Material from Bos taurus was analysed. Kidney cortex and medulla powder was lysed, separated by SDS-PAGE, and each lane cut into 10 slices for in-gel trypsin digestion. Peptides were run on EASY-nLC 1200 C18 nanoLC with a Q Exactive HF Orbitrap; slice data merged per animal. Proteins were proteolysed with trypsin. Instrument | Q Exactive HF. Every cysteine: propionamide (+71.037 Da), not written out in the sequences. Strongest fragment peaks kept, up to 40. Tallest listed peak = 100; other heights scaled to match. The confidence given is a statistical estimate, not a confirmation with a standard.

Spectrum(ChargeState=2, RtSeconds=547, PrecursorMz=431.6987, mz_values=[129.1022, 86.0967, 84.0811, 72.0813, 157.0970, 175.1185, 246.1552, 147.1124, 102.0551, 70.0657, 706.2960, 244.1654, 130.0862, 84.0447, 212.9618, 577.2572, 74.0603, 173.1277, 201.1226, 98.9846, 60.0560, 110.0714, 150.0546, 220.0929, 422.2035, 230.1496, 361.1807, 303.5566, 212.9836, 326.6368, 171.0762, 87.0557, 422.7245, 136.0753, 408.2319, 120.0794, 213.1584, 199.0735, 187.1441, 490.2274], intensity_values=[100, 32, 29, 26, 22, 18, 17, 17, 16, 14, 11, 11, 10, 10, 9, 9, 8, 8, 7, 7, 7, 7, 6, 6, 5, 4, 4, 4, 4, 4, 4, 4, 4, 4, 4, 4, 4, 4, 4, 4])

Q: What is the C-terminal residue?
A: Arginine, written R.

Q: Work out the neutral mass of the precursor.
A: Take the m/z, subtract 1.00728, multiply what remains by 2, and you get 861.383 Da.

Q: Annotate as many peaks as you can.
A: 175.1185 is y1 +R; 246.1552 is y2 +A; 361.1807 is y3 +D; 490.2274 is y4 +E; 577.2572 is y5 +S; 706.2960 is y6 +E; 157.0970 is b2 +GV; 129.1022 is a2; 72.0813 is imm V; 84.0447 is imm E-H2O; 102.0551 is imm E

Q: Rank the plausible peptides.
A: GVESEDAR, probability 0.99

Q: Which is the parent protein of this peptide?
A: Craniofacial development protein 1 (CFDP1, Q8HXY9), residues 98 to 105 (shared; other genes: 1).

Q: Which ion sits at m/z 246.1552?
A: The ion observed at m/z 246.1552 is y2. It represents the last 2 residues (AR), charge 1+.

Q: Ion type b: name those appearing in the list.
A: b2.